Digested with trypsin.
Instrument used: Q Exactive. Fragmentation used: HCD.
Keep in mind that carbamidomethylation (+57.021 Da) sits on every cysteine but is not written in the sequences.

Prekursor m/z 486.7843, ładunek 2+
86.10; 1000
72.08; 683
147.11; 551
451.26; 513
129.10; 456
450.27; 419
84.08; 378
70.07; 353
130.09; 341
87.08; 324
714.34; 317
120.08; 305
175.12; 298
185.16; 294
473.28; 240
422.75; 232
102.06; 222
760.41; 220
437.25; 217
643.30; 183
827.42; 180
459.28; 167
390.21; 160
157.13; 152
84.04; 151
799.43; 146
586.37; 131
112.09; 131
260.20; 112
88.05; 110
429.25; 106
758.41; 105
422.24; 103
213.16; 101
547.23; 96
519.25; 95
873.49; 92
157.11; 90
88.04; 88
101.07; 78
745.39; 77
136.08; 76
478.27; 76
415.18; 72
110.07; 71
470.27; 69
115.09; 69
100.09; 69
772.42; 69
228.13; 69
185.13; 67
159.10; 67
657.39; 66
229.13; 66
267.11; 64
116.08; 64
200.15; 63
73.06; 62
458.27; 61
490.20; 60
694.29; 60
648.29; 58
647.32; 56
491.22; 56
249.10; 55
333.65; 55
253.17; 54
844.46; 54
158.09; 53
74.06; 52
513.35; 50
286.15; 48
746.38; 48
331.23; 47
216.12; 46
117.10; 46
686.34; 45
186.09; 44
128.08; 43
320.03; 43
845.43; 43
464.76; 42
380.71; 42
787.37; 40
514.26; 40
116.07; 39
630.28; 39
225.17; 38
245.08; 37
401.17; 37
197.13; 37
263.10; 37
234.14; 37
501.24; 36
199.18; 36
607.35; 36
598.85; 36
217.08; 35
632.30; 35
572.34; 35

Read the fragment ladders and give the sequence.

With a charge of 2+, the precursor at m/z 486.7843 amounts to 971.554 Da as a neutral molecule.

y series, reading in from the C-terminus, initial value water plus a proton (19.018):
y1 147.11: +128.09 = K
y2 234.14: +87.03 = S
y4 491.22: +257.08 = tentatively C(+57.02) + P, order unknown
y5 647.32: +156.10 = R
y6 760.41: +113.09 = L/I
y7 873.49: +113.08 = L/I
Difference between MH+ and the last y ion: 99.07 = V

Combined: VLLR[257.08 Da]SK. These steps give only the mass of each gap. L = Leu or Ile.

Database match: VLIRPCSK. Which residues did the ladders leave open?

257.08: PC(cam), 257.083 by calculation
Whole peptide: calculated 971.559 Da, measured 971.554.

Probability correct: 0.98
Identified fragments:
147.11 y1+
234.14 y2+
491.22 y4+
647.32 y5+
760.41 y6+
380.71 y6++
873.49 y7+
437.25 y7++
213.16 b2+
129.10 y1-H2O+
130.09 y1-NH3+
185.16 a2+
478.27 parent-NH3++
70.07 Imm-P
72.08 Imm-V
84.08 Imm-K-NH3
86.10 Imm-L/I
112.09 Imm-R-NH3